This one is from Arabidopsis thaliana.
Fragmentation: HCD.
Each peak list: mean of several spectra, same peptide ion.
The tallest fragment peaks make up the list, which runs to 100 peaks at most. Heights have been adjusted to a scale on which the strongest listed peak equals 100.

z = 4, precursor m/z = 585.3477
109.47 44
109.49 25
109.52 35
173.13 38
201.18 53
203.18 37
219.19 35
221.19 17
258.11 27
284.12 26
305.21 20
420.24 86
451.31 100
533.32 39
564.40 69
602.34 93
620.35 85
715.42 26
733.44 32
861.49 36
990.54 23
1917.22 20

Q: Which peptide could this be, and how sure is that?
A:
- [+304.2054]-DLSLQEAETIAVSILK[+304.2054] | 0.99

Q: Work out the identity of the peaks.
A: y1 = 451.31, b3-H2O = 602.34, b1 = 420.24, b3 = 620.35, y2 = 564.40, b2 = 533.32, b5 = 861.49, b4 = 733.44, internal QE = 258.11, b4-H2O = 715.42, b6 = 990.54, cleaved tag = 305.21

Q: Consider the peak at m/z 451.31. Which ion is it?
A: The identity of the m/z 451.31 peak is y1: the last residue (K), charge 1+.